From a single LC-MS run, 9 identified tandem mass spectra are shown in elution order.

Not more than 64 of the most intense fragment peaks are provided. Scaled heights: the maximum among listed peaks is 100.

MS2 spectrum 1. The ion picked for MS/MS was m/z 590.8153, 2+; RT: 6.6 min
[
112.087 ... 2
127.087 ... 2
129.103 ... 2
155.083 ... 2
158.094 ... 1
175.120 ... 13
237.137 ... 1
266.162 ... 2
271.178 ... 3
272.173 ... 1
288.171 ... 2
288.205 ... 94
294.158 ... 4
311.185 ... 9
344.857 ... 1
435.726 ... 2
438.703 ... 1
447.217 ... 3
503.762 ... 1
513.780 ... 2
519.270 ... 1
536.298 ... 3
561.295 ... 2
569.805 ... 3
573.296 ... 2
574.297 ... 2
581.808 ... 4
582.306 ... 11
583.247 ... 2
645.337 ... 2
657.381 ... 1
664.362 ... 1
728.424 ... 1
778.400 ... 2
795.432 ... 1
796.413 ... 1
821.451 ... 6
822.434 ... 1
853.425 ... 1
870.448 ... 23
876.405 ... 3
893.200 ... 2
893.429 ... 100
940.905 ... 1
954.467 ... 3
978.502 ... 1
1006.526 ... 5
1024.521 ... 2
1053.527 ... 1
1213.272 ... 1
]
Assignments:
y1: 175.12
y2: 288.21
y5: 574.30
y6: 645.34
y8: 870.45
y8++: 435.73
y9++: 513.78
b2: 155.08
b3: 311.19
b5: 536.30
b7: 664.36
b8: 778.40
b9: 893.43
b9++: 447.22
b10: 1006.53
b10++: 503.76
y1-NH3: 158.09
y2-NH3: 271.18
y8-NH3: 853.43
b3-NH3: 294.16
b5-NH3: 519.27
b9-NH3: 876.41
b9-NH3++: 438.70
a2: 127.09
precursor-H2O++: 581.81
precursor-NH3++: 582.31
R-NH3 immonium: 112.09
Peptide: GPRPQAGNDLR (confident, 99%)
Monoisotopic mass: 1179.6109 Da | Precursor error: +4.4 ppm

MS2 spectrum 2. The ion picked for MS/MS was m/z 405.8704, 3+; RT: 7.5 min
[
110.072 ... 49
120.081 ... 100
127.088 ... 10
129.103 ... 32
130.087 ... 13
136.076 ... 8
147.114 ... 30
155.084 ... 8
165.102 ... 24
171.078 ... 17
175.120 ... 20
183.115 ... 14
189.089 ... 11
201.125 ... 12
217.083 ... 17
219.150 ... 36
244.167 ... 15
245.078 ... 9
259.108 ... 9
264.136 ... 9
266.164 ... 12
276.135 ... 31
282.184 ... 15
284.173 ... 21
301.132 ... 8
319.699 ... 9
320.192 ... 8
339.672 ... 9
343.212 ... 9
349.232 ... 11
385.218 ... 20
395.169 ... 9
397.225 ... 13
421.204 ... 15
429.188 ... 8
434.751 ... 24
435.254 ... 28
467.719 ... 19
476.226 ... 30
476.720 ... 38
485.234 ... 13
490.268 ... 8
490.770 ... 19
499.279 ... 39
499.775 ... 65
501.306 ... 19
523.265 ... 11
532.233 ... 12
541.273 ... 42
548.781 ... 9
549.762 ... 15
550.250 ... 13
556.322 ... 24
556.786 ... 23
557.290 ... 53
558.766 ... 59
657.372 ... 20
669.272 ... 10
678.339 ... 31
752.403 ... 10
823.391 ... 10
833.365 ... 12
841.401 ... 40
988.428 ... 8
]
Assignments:
y1: 147.11
y2: 284.17
y5: 541.27
y6: 678.34
y6++: 339.67
y7: 841.40
y7++: 421.20
y8++: 485.23
y9++: 558.77
y1-H2O: 129.10
y1-NH3: 130.09
y2-H2O: 266.16
y5-H2O: 523.27
y7-H2O: 823.39
y8-H2O++: 476.23
y8-NH3++: 476.72
y9-H2O++: 549.76
y9-NH3++: 550.25
a2: 219.15
internal FQ: 276.14
internal YH: 301.13
internal HGAE: 395.17
internal QYH: 429.19
H immonium: 110.07
F immonium: 120.08
Y immonium: 136.08
Peptide: VFQYHGAEHK (confident, 99%)
Monoisotopic mass: 1214.5833 Da | Precursor error: +5.0 ppm

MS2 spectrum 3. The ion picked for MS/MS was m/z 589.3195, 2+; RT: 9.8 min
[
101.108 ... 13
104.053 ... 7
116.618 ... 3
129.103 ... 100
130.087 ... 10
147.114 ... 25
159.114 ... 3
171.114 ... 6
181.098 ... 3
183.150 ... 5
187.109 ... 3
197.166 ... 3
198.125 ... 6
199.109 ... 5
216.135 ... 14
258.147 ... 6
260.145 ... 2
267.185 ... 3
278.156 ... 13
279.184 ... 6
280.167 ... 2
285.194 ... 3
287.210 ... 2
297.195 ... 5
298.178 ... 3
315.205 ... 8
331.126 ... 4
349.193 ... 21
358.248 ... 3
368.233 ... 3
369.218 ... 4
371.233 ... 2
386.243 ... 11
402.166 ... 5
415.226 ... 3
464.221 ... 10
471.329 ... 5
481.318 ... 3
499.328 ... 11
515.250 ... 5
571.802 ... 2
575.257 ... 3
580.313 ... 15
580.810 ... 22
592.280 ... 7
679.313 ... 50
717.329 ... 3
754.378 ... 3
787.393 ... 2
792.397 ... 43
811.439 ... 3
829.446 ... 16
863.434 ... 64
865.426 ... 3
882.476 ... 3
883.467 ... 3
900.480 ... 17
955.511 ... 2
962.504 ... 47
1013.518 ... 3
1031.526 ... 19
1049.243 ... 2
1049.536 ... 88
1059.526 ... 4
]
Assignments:
y1: 147.11
y2: 278.16
y3: 349.19
y4: 464.22
y5: 592.28
y6: 679.31
y7: 792.40
y8: 863.43
y9: 962.50
y10: 1049.54
b2: 216.14
b3: 315.21
b4: 386.24
b5: 499.33
b8: 829.45
b8++: 415.23
b9: 900.48
b10: 1031.53
y1-H2O: 129.10
y1-NH3: 130.09
y2-H2O: 260.15
y5-NH3: 575.26
b2-H2O: 198.13
b2-NH3: 199.11
b3-H2O: 297.20
b3-NH3: 298.18
b4-H2O: 368.23
b4-NH3: 369.22
b5-H2O: 481.32
b8-H2O: 811.44
b9-H2O: 882.48
b10-H2O: 1013.52
a1: 101.11
a3: 287.21
a4: 358.25
a5: 471.33
precursor-H2O++: 580.31
precursor-NH3++: 580.81
internal SV-CO: 159.11
internal VA: 171.11
internal SV: 187.11
internal SVA: 258.15
internal SQD: 331.13
internal SVAL: 371.23
internal SQDA: 402.17
M immonium: 104.05
Peptide: KSVALSQDAMK (confident, 99%)
Monoisotopic mass: 1176.6173 Da | Precursor error: +6.1 ppm

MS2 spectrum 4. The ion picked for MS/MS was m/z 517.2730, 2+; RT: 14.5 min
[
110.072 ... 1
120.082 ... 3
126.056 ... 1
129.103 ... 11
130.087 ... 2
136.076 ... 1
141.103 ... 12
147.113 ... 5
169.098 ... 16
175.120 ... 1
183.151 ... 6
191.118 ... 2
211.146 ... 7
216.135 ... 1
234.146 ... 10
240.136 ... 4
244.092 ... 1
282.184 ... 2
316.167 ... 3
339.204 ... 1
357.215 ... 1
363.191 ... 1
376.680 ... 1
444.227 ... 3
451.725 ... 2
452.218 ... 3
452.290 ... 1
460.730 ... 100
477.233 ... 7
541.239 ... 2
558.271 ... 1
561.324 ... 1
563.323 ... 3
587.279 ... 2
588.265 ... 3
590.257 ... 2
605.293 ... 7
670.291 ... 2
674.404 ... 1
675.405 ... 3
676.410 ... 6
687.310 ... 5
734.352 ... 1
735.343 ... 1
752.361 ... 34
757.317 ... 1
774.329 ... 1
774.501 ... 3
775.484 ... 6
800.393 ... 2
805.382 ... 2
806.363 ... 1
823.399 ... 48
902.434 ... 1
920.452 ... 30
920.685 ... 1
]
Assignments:
y1: 147.11
y2: 234.15
y3: 363.19
y4: 477.23
y5: 605.29
y6: 752.36
y7: 823.40
y8: 920.45
y8++: 460.73
b2: 211.15
b3: 282.18
b7: 800.39
y1-H2O: 129.10
y1-NH3: 130.09
y2-H2O: 216.14
y5-H2O: 587.28
y5-NH3: 588.27
y6-H2O: 734.35
y7-H2O: 805.38
y8-H2O: 902.43
y8-H2O++: 451.73
y8-NH3++: 452.22
a2: 183.15
internal PA-CO: 141.10
internal PA: 169.10
internal NE: 244.09
internal PAF: 316.17
internal PAFQ: 444.23
internal PAFQN: 558.27
internal PAFQNE: 687.31
F immonium: 120.08
Peptide: IPAFQNESK (confident, 99%)
Monoisotopic mass: 1032.5240 Da | Precursor error: +7.2 ppm

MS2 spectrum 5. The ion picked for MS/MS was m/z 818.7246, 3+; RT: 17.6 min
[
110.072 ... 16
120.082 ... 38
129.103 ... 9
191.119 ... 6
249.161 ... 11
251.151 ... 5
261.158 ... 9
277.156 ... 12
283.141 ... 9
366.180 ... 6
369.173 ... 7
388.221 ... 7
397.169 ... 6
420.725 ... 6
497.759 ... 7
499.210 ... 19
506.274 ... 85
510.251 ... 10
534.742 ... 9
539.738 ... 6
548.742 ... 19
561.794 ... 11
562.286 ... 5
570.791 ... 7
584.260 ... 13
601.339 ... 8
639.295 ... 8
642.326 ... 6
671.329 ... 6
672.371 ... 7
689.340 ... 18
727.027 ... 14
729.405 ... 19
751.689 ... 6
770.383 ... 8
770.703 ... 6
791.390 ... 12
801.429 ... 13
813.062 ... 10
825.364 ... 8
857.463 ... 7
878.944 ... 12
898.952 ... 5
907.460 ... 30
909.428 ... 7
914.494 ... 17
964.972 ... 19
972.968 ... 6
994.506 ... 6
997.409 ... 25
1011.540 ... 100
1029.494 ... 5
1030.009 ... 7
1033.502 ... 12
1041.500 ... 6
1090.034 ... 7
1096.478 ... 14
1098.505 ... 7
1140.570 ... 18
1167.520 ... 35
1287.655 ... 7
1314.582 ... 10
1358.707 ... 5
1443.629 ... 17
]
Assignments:
y4: 388.22
y6: 601.34
y7: 672.37
y8: 729.41
y9: 857.46
y10: 914.49
y11: 1011.54
y11++: 506.27
y12: 1140.57
y12++: 570.79
y13: 1287.66
y14: 1358.71
y20++: 972.97
y21++: 1029.49
b4: 397.17
b5: 510.25
b6: 639.30
b8: 825.36
b10: 997.41
b10++: 499.21
b11: 1096.48
b11++: 548.74
b12: 1167.52
b12++: 584.26
b13: 1314.58
b14: 1443.63
y1-H2O: 129.10
y9-NH3++: 420.73
y11-NH3: 994.51
y11-NH3++: 497.76
y12-H2O++: 561.79
y12-NH3++: 562.29
y14-NH3++: 671.33
b11-H2O++: 539.74
a4: 369.17
precursor-NH3+++: 813.06
internal HL: 251.15
internal PGQ: 283.14
H immonium: 110.07
F immonium: 120.08
Peptide: MAGHLEGEGDVAFEPGQGAGRPGSK (confident, 99%)
Monoisotopic mass: 2453.1394 Da | Precursor error: +5.1 ppm

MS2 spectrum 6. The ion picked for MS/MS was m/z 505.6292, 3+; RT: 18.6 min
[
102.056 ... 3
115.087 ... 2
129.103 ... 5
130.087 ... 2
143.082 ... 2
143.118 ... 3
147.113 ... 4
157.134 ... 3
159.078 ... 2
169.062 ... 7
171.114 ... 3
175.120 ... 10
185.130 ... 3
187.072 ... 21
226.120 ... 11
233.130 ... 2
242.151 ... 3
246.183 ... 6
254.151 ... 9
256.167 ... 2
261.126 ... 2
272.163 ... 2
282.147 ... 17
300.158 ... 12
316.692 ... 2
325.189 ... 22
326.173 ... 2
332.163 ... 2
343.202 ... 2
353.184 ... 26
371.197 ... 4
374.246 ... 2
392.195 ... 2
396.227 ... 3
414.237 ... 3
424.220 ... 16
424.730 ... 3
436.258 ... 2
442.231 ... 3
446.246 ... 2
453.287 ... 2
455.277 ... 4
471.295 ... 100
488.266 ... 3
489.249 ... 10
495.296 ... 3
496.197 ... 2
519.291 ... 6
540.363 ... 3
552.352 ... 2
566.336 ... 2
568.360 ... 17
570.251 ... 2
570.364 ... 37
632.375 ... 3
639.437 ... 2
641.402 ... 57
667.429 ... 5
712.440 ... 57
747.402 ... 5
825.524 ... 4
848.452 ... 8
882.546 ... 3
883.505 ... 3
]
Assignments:
y1: 147.11
y4: 519.29
y5: 632.38
y5++: 316.69
y6: 747.40
y7: 848.45
y7++: 424.73
b5: 455.28
b6: 568.36
b7: 667.43
b9: 883.51
y1-H2O: 129.10
y1-NH3: 130.09
a6: 540.36
a7: 639.44
Peptide: RLAGGIVTDITDRK (fairly confident, 90%)
Monoisotopic mass: 1513.8576 Da | Precursor error: +5.4 ppm
Apparently also in the isolation window: EGLAAVPQVK, 2+, precursor 506.30. Ions: b2 187.07, y2 246.18, b3 300.16, b4 371.20, b5 442.23, y4 471.30, y5 570.36, y6 641.40, y7 712.44, y8 825.52, y9 882.55

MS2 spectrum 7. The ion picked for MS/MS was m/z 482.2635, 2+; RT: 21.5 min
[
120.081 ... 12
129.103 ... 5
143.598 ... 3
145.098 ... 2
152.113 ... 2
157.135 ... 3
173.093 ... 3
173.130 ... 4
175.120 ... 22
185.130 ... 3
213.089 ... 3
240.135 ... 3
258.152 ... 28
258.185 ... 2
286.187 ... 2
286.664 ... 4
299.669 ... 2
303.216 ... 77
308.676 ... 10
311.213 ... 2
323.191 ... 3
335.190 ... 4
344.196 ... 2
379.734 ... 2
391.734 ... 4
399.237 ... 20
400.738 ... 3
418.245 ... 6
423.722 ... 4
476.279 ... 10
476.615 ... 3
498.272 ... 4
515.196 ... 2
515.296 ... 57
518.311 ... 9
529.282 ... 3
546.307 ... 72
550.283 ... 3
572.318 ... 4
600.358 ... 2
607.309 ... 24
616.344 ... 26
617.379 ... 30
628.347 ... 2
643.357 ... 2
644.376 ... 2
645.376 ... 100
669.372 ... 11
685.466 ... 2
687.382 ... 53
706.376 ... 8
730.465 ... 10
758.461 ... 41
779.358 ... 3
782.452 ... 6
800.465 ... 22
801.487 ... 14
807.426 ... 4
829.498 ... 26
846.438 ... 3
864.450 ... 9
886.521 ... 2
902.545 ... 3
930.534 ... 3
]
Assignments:
y1: 175.12
y4: 550.28
y5: 607.31
y6: 706.38
y7: 807.43
y8: 864.45
y8-H2O: 846.44
y8-H2O++: 423.72
b3-H2O: 240.14
a2: 129.10
Peptide: VGTVGMIMR (fairly confident, 90%)
Monoisotopic mass: 962.5041 Da | Precursor error: +8.6 ppm
Apparently also in the isolation window: RLEFVLATPDKR, 3+, precursor 482.28. Ions: y2 303.22, b3 399.24, y3 418.25, y4 515.30, b4 546.31, y5 616.34, b5 645.38, y6 687.38, b6 758.46, y7 800.47, b7 829.50

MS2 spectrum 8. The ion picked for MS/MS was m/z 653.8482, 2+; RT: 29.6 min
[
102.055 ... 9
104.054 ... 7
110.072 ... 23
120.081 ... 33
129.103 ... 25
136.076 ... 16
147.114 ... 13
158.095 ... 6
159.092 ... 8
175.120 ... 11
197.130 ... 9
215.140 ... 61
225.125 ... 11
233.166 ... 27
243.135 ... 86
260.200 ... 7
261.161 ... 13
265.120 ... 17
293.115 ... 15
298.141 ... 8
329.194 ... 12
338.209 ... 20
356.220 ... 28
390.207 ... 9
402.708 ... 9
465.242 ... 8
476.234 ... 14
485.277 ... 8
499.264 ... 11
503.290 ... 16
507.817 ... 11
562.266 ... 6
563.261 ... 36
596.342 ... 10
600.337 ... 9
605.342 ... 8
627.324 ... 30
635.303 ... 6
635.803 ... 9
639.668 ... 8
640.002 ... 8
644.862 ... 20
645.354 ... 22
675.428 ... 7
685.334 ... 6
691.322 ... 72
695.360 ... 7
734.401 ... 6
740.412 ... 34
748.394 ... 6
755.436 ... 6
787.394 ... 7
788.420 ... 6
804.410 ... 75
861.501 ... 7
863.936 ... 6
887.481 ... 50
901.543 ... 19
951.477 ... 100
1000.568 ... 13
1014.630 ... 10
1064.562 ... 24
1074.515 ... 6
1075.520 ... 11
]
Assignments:
y1: 175.12
y3: 329.19
y4: 476.23
y5: 563.26
y6: 691.32
y7: 804.41
y7++: 402.71
y8: 951.48
y9: 1064.56
b2: 243.14
b3: 356.22
b4: 503.29
y1-NH3: 158.10
y5-CH4SO: 499.26
y6-CH4SO: 627.32
y7-CH4SO: 740.41
y8-CH4SO: 887.48
y9-CH4SO: 1000.57
b2-H2O: 225.13
b3-H2O: 338.21
b4-H2O: 485.28
a1: 102.06
a2: 215.14
internal IF-CO: 233.17
internal IF: 261.16
M immonium: 104.05
F immonium: 120.08
Peptide: ELIFLQSM(ox)GPR (confident, 99%)
Monoisotopic mass: 1305.6751 Da | Precursor error: +5.2 ppm

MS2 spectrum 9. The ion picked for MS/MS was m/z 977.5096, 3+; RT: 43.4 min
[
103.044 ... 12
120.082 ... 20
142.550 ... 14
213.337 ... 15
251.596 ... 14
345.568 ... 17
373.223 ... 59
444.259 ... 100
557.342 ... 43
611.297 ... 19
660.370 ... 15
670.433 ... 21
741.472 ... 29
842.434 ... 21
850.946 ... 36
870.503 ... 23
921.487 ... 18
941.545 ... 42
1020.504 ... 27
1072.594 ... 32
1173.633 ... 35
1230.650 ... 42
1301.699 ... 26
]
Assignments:
y3: 373.22
y4: 444.26
y5: 557.34
y6: 670.43
y7: 741.47
y8: 870.50
y9: 941.55
y10: 1072.59
y11: 1173.63
y12: 1301.70
y16++: 850.95
b7: 660.37
b11: 1020.50
b13: 1230.65
y16-NH3++: 842.43
F immonium: 120.08
Peptide: LFAASGLTGSDPLPNSTQTMAEALLAPTR (fairly confident, 90%)
Monoisotopic mass: 2929.4855 Da | Precursor error: +7.3 ppm

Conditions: The sample: material: cells; genotype: wild type; treatment: electron donor: ethanol; dose: 20 mM; medium: sulfate basal medium with cobalt and vitamin B12; time: mid-exponential phase. Digest: trypsin. The peptide ions were fragmented by HCD; the mass spectrometer was Orbitrap Exploris 480.